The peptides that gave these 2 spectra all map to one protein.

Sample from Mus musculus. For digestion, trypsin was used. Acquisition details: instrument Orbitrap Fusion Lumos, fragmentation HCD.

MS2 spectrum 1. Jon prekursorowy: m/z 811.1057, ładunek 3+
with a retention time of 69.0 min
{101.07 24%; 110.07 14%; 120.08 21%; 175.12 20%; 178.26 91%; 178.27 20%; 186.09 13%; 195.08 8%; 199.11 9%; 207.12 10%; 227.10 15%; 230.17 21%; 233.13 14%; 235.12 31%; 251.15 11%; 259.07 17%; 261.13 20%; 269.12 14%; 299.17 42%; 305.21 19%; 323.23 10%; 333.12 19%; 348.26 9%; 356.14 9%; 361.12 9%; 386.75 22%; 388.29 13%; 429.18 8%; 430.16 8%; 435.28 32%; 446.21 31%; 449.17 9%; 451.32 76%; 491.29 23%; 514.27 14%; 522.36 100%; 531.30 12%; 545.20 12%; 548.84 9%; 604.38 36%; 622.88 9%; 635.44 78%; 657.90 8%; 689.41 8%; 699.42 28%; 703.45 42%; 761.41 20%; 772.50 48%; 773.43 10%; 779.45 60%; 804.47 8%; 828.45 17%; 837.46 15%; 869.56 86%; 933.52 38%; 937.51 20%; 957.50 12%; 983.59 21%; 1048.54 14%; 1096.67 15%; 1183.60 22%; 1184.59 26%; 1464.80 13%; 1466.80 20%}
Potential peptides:
* LGQM[Oxidation]LSIQDDAFINPHLAK[TMTpro]: 0.99
Assigned peaks:
| m/z | ion |
|---|---|
| 522.36 | y2 |
| 869.56 | y5 |
| 635.44 | y3 |
| 451.32 | y1 |
| 772.50 | y4 |
| 299.17 | b3 |
| 435.28 | y5(2+) |
| 446.21 | b4 |
| 235.12 | internal-PH |
| 101.07 | imm. Q |
| 386.75 | y4(2+) |
| 120.08 | imm. F |
| 983.59 | y6 |
| 261.13 | internal-M[Oxidation]L |
| 305.21 | tag ion |
| 333.12 | internal-GQM[Oxidation] |
| 828.45 | y12-17(2+) |
| 1096.67 | y7 |
| 110.07 | imm. H |
| 233.13 | internal-M[Oxidation]L-28 |
| 186.09 | internal-GQ |
| 251.15 | internal-HL |
| 207.12 | internal-PH-28 |
| 449.17 | internal-DDAF |
| 548.84 | y7(2+) |
| 657.90 | y9(2+) |
| 429.18 | b4-17 |
| 430.16 | internal-QDDA |

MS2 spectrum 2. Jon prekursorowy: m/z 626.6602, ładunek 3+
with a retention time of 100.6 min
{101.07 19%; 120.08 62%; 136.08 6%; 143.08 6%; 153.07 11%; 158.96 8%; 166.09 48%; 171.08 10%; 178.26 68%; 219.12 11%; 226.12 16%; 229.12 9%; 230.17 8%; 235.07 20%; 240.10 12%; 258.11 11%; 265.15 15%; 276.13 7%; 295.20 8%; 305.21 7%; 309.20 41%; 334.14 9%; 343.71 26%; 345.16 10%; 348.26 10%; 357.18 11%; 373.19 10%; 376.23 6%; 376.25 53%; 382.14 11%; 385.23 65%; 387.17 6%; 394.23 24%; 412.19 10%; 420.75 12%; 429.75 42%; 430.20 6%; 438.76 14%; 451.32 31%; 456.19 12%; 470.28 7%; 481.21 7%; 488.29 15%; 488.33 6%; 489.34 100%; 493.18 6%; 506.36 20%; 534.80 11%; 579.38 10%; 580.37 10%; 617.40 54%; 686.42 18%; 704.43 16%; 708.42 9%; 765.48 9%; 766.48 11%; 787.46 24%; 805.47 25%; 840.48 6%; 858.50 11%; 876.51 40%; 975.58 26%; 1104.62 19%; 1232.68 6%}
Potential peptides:
* [TMTpro]-ALQSTAVEQFSM[Oxidation]VF: 0.99
Assigned peaks:
| m/z | ion |
|---|---|
| 489.34 | b2 |
| 120.08 | imm. F |
| 617.40 | b3 |
| 376.25 | b1 |
| 166.09 | y1 |
| 876.51 | b6 |
| 975.58 | b7 |
| 805.47 | b5 |
| 787.46 | b5-18 |
| 235.07 | internal-SM[Oxidation] |
| 1104.62 | b8 |
| 101.07 | imm. Q |
| 686.42 | b4-18 |
| 704.43 | b4 |
| 265.15 | y2 |
| 240.10 | internal-EQ-18 |
| 357.18 | internal-VEQ |
| 858.50 | b6-18 |
| 258.11 | internal-EQ |
| 382.14 | internal-FSM[Oxidation] |
| 348.26 | a1 |
| 412.19 | y3 |
| 229.12 | internal-VE |
| 334.14 | internal-SM[Oxidation]V |
| 276.13 | internal-QF |
| 481.21 | y4-18 |
| 305.21 | tag ion |
| 1232.68 | b9 |

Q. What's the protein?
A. Atypical kinase COQ8A, mitochondrial (Coq8a, Q60936).

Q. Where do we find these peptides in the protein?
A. ALQSTAVEQFSMVF (42-55), LGQMLSIQDDAFINPHLAK (274-292).

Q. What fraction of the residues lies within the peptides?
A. covered=33; length=645 residues; coverage=5%